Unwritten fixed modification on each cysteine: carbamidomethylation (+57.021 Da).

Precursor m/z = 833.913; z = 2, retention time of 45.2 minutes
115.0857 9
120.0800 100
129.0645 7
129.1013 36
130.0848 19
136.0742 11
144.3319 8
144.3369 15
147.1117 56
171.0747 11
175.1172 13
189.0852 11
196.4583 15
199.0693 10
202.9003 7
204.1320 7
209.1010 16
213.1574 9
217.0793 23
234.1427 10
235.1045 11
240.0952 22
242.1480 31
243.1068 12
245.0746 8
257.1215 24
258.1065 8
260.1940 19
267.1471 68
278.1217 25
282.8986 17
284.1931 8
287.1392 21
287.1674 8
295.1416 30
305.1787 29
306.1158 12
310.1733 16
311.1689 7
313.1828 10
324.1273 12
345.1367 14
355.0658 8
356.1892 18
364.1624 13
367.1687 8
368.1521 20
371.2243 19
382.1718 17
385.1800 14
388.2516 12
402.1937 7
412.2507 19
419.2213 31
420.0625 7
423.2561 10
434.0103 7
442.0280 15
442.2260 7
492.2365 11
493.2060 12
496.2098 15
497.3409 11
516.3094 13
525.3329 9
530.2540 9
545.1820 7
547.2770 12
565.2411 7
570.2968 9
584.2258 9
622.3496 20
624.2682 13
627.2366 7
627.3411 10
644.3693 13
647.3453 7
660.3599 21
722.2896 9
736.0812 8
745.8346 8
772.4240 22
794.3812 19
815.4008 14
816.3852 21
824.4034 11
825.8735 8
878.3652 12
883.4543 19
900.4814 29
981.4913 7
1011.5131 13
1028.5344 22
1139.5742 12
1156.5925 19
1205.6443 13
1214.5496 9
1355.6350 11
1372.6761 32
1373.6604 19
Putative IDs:
1) FFSEQQQQQQQLK, probability 99%
Mods: none | Intensity explained: 42% | Backbone bonds with an ion: 11 of 12 | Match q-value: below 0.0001 | Order not shown by the fragments: none
Fragment ions: immonium F (120.08), a_2+ (267.15), y_1+ (147.11), y_1-H2O+ (129.10), y_11+ (1372.68), b_2+ (295.14), y_7+ (900.48), y_8+ (1028.53), y_6+ (772.42), y_9+ (1156.59), y_1-NH3+ (130.08), y_2+ (260.19), y_3-NH3+ (371.22), y_7-NH3+ (883.45), b_3+ (382.17), internal SEQ (345.14), internal QQQ (385.18), y_8-NH3+ (1011.51), b_3-H2O+ (364.16), y_5+ (644.37), y_4+ (516.31), y_3+ (388.25), b_4-H2O+ (493.21), y_9-NH3+ (1139.57), b_7-NH3+ (878.37), y_11-NH3+ (1355.64), y_5-NH3+ (627.34), y_7-NH3++ (442.23)

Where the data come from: The origin of the sample is Sparus aurata. Gilthead seabream were exposed to mild and more intense levels of different stressors (overcrowding, repeated net-handling, hypoxia) in triplicate tanks, with four fish per tank sampled. Skin mucus proteomes were profiled by shotgun proteomics to find minimally invasive stress biomarkers and stress-related pathway changes. Proteins were proteolysed with trypsin. Mass spectrometer used: Q Exactive.